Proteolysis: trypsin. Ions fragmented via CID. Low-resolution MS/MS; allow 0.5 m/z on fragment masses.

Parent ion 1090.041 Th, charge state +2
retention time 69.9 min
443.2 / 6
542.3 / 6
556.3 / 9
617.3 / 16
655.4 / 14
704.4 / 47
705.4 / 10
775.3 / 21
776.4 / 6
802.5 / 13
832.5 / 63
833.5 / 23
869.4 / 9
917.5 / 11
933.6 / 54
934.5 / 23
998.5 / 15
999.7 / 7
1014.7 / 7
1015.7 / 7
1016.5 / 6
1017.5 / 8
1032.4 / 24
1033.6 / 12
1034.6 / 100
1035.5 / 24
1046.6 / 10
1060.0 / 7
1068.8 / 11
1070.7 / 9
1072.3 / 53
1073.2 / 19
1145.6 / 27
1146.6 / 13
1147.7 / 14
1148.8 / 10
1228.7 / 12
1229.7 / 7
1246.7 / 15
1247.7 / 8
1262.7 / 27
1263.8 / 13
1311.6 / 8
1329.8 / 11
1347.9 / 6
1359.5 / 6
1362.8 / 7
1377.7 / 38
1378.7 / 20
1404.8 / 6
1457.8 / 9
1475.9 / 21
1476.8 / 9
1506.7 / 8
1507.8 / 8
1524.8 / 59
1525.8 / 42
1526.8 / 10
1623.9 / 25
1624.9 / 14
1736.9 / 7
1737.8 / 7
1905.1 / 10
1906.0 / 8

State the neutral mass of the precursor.
A neutral mass of 2178.067 Da follows from (m/z − 1.00728) × 2.

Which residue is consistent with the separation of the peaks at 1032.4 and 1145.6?
Here the gap is 113.2, a match for leucine or isoleucine (L/I) with its residue mass of 113.1.

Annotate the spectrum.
[(443.2, "b4"), (556.3, "b5"), (617.3, "y5"), (655.4, "b6"), (704.4, "y6"), (705.4, "y6 isotope"), (775.3, "y7"), (776.4, "y7 isotope"), (802.5, "b7"), (832.5, "y8"), (833.5, "y8 isotope"), (869.4, "y16 2+"), (917.5, "b8"), (933.6, "y9 or y17 2+"), (1014.7, "b9-H2O"), (1017.5, "y10-NH3"), (1032.4, "b9"), (1033.6, "b9 isotope"), (1034.6, "y10"), (1035.5, "y10 isotope"), (1145.6, "b10"), (1146.6, "b10 isotope"), (1147.7, "y11"), (1148.8, "y11 isotope"), (1228.7, "b11-H2O"), (1229.7, "b11-H2O isotope"), (1246.7, "b11"), (1247.7, "b11 isotope"), (1262.7, "y12"), (1263.8, "y12 isotope"), (1329.8, "b12-H2O"), (1347.9, "b12"), (1359.5, "y13-H2O"), (1377.7, "y13"), (1378.7, "y13 isotope"), (1404.8, "b13"), (1457.8, "b14-H2O"), (1475.9, "b14"), (1476.8, "b14 isotope"), (1506.7, "y14-H2O"), (1507.8, "y14-NH3"), (1524.8, "y14"), (1525.8, "y14 isotope"), (1623.9, "y15"), (1624.9, "y15 isotope"), (1736.9, "y16"), (1737.8, "y16 isotope"), (1905.1, "b18"), (1906.0, "b18 isotope")]

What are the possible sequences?
IAEEIVFDDITTGASNDIQK
Estimated confidence: high, 99%

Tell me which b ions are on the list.
b4, b5, b6, b7, b8, b9, b10, b11, b12, b13, b14 and b18.

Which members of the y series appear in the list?
y5, y6, y7, y8, y10, y11, y12, y13, y14, y15 and y16.

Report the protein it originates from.
ATP-dependent zinc metalloprotease FtsH (ftsH, A0A1M5ZZW6, Butyrivibrio fibrisolvens), residues 493 to 512.

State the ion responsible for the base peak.
Identity of m/z 1034.6: y10 - the last 10 residues (TTGASNDIQK), charge 1+.